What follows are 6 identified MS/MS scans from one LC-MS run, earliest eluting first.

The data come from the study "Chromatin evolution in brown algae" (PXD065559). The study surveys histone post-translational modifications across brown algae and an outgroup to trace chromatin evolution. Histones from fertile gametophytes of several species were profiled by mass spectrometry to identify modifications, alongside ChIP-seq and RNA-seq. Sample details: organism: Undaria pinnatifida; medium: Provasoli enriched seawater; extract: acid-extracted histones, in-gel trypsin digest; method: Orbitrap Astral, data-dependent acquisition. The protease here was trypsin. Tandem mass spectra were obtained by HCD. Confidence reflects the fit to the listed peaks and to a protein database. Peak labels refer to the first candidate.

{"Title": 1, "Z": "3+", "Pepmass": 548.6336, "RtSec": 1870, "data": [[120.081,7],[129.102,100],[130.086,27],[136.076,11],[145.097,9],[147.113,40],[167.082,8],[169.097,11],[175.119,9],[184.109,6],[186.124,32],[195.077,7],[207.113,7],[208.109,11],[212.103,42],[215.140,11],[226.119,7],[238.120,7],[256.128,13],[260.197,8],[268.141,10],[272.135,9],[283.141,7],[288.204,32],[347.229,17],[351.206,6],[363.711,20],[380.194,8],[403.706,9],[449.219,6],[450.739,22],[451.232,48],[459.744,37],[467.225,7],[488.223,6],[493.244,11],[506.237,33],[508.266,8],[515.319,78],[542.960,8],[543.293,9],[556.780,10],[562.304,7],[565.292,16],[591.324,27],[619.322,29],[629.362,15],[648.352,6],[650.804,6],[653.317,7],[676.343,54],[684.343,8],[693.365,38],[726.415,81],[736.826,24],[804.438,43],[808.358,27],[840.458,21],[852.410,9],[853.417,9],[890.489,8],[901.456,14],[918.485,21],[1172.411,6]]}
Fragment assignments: 147.113 -> y(1) +K, 260.197 -> y(2) +I, 347.229 -> y(3) +S, 515.319 -> y(5) +PA, 629.362 -> y(6) +N, 726.415 -> y(7) +P, 363.711 -> y(7)++, 840.458 -> y(8) +N, 272.135 -> b(2) +RD, 506.237 -> b(4) +FS, 619.322 -> b(5) +I, 676.343 -> b(6) +G, 804.438 -> b(7) +K, 918.485 -> b(8) +N, 459.744 -> b(8)++, 508.266 -> b(9)++ +P, 565.292 -> b(10)++ +N, 129.102 -> y(1)-H2O, 130.086 -> y(1)-NH3, 488.223 -> b(4)-H2O, 901.456 -> b(8)-NH3, 450.739 -> b(8)-H2O++, 451.232 -> b(8)-NH3++, 556.780 -> b(10)-NH3++, 684.343 -> b(13)-NH3++, 591.324 -> a(5), 648.352 -> a(6), 890.489 -> a(8), 542.960 -> parent-NH3+++, 169.097 -> int PA, 184.109 -> int NP-CO, 186.124 -> int GK, 212.103 -> int NP, 238.120 -> int PAS-H2O, 256.128 -> int PAS, 283.141 -> int NPA, 380.194 -> int PNPA, 467.225 -> int PNPAS, 120.081 -> imm. F, 543.293 -> parent-NH3+++ isotope
ID: RDFSIGKNPNPASIK
Probability correct: 99%
Mods: none; Bond coverage: 11 of 14; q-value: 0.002; Measured neutral mass: 1642.879 Da; Residues whose order the peaks leave open: R1-D2, F3-S4, P11-A12

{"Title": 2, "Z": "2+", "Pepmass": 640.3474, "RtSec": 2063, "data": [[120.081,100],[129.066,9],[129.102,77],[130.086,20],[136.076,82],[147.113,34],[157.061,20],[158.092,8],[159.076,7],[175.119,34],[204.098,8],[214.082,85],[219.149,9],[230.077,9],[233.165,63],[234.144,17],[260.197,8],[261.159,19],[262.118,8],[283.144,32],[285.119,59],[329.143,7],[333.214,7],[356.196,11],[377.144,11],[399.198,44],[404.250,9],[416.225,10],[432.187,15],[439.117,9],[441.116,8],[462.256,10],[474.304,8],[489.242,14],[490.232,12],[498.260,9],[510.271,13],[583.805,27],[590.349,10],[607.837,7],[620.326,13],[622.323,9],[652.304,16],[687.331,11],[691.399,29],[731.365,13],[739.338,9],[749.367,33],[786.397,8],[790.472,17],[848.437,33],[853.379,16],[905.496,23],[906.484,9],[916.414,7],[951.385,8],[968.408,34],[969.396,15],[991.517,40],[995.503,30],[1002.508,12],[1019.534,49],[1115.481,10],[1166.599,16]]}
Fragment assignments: 147.113 -> y(1) +K, 234.144 -> y(2) +S, 333.214 -> y(3) +V, 462.256 -> y(4) +E, 590.349 -> y(5) +K, 691.399 -> y(6) +T, 790.472 -> y(7) +V, 905.496 -> y(8) +D, 1019.534 -> y(9) +N, 510.271 -> y(9)++, 1166.599 -> y(10) +F, 583.805 -> y(10)++, 261.159 -> b(2) +IF, 490.232 -> b(4) +ND, 129.102 -> y(1)-H2O, 130.086 -> y(1)-NH3, 1002.508 -> y(9)-NH3, 233.165 -> a(2), 329.143 -> int NDV, 377.144 -> int FND, 120.081 -> imm. F
ID: IFNDVTKEVSK
Probability correct: 99%
Mods: none; Bond coverage: 10 of 10; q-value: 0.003; Source protein: ATP synthase CF0 subunit B (atpF, A0A6B7IIW8); Measured neutral mass: 1278.680 Da; Residues whose order the peaks leave open: none

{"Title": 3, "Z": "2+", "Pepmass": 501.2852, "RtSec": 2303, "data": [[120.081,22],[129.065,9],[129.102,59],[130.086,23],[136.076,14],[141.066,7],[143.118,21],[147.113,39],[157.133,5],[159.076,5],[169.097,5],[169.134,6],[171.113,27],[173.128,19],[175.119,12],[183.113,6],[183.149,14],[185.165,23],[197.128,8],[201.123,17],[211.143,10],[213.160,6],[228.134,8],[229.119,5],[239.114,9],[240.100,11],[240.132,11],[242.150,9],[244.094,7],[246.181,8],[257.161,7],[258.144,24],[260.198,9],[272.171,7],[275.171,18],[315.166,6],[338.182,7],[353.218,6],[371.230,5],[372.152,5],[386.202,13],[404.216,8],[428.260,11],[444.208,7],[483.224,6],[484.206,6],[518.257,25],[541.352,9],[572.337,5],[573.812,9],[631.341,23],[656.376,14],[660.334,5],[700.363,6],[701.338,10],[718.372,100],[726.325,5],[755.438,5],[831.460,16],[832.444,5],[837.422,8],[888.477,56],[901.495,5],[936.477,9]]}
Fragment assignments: 147.113 -> y(1) +K, 275.171 -> y(2) +Q, 404.216 -> y(3) +E, 518.257 -> y(4) +N, 631.341 -> y(5) +L, 718.372 -> y(6) +S, 831.460 -> y(7) +I, 888.477 -> y(8) +G, 171.113 -> b(2) +LG, 371.230 -> b(4) +IS, 129.102 -> y(1)-H2O, 130.086 -> y(1)-NH3, 257.161 -> y(2)-H2O, 258.144 -> y(2)-NH3, 386.202 -> y(3)-H2O, 700.363 -> y(6)-H2O, 353.218 -> b(4)-H2O, 143.118 -> a(2), 173.128 -> int IS-CO, 183.113 -> int IS-H2O, 201.123 -> int IS, 228.134 -> int LN, 244.094 -> int NE, 315.166 -> int SLN, 372.152 -> int NEQ, 444.208 -> int SLNE
ID: LGISLNEQK
Probability correct: 99%
Mods: none; Bond coverage: 8 of 8; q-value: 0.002; Measured neutral mass: 1000.556 Da; Residues whose order the peaks leave open: none

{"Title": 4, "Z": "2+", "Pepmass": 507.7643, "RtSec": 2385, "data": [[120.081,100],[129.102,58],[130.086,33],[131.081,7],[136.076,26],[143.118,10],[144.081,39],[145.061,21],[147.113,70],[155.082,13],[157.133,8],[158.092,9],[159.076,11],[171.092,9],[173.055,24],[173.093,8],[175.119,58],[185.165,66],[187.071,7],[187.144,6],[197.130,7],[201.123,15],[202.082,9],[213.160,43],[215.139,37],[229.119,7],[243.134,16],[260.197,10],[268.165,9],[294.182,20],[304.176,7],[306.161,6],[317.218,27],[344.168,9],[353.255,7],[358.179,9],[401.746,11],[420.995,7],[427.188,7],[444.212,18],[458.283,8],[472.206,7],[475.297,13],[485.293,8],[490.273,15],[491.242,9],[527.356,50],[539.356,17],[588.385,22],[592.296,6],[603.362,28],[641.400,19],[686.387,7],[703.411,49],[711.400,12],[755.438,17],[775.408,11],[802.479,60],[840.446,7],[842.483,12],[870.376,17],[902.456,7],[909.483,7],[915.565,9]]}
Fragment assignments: 147.113 -> y(1) +K, 260.197 -> y(2) +I, 317.218 -> y(3) +G, 527.356 -> y(5) +PL, 641.400 -> y(6) +N, 755.438 -> y(7) +N, 173.055 -> b(2) +DG, 129.102 -> y(1)-H2O, 130.086 -> y(1)-NH3, 145.061 -> a(2), 268.165 -> int PLG
ID: DGSNNPLGIK
Probability correct: 99%
Mods: none; Bond coverage: 7 of 9; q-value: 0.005; Source protein: Cytochrome b (cob, V9PB17); Measured neutral mass: 1013.514 Da; Residues whose order the peaks leave open: D1-G2, P6-L7

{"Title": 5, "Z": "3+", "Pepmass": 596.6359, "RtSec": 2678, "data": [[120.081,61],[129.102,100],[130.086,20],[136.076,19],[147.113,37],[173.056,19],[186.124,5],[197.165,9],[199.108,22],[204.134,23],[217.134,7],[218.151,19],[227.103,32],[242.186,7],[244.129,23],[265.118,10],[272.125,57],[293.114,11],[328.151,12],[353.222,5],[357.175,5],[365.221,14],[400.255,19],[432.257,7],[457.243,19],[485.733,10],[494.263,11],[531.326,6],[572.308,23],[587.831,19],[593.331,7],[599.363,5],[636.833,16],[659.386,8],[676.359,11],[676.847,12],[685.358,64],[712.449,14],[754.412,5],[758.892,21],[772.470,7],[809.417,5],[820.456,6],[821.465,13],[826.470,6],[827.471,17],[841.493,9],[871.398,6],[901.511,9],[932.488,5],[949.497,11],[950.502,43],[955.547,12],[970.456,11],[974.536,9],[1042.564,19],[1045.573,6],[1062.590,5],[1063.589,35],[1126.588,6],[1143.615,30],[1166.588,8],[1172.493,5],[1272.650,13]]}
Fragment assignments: 147.113 -> y(1) +K, 204.134 -> y(2) +G, 400.255 -> y(4) +PV, 712.449 -> y(7) +GRV, 841.493 -> y(8) +E, 1042.564 -> y(10) +SN, 1143.615 -> y(11) +T, 572.308 -> y(11)++, 1272.650 -> y(12) +E, 636.833 -> y(12)++, 685.358 -> y(13)++ +P, 758.892 -> y(14)++ +F, 173.056 -> b(2) +DG, 272.125 -> b(3) +V, 129.102 -> y(1)-H2O, 130.086 -> y(1)-NH3, 186.124 -> y(2)-H2O, 1126.588 -> y(11)-NH3, 676.359 -> y(13)-H2O++, 676.847 -> y(13)-NH3++, 244.129 -> a(3), 199.108 -> int PE-CO, 227.103 -> int PE, 328.151 -> int PET, 120.081 -> imm. F
ID: DGVFPETSNEGRVPVGK
Probability correct: 99%
Mods: none; Bond coverage: 11 of 16; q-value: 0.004; Source protein: Photosystem I reaction center subunit II (psaD, A0A6B7ILQ9); Measured neutral mass: 1786.886 Da; Residues whose order the peaks leave open: D1-G2, S8-N9, G11-V13, P14-V15

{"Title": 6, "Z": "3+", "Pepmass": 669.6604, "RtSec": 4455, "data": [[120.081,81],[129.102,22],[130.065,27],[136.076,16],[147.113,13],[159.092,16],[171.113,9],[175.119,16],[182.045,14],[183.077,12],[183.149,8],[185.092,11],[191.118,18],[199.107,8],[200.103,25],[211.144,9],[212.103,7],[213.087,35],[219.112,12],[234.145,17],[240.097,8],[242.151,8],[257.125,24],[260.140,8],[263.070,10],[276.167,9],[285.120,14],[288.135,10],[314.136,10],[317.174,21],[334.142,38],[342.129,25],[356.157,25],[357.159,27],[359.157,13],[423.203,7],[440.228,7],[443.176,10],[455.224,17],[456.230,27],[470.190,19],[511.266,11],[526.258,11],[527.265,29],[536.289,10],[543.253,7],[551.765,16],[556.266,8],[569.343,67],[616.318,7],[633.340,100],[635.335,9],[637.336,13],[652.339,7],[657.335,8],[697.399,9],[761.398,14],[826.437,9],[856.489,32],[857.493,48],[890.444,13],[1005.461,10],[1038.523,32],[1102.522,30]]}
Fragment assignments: 175.119 -> y(1) +R, 276.167 -> y(2) +T, 423.203 -> y(3) +M[+15.9949], 212.103 -> y(3)++, 536.289 -> y(4) +L, 633.340 -> y(5) +P, 317.174 -> y(5)++, 761.398 -> y(6) +Q, 890.444 -> y(7) +E, 1005.461 -> y(8) +D, 1102.522 -> y(9) +P, 551.765 -> y(9)++, 200.103 -> b(2) +AQ, 257.125 -> b(3) +G, 657.335 -> b(6) +LTW, 569.343 -> y(5)-CH4SO, 616.318 -> y(5)-NH3, 697.399 -> y(6)-CH4SO, 1038.523 -> y(9)-CH4SO, 543.253 -> y(9)-NH3++, 183.077 -> b(2)-NH3, 240.097 -> b(3)-NH3, 314.136 -> int TPD, 342.129 -> int PDE, 443.176 -> int TPDE, 470.190 -> int PDEQ, 120.081 -> imm. F, 159.092 -> imm. W
ID: AQGLTWFTPDEQPLM[+15.9949]TR
Probability correct: 99%
Mods: oxidation on M15; Bond coverage: 12 of 16; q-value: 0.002; Source protein: ATP-dependent zinc metalloprotease FtsH (ftsH, A0A6B7ILH2); Measured neutral mass: 2005.959 Da; Residues whose order the peaks leave open: A1-Q2, L4-W6, F7-T8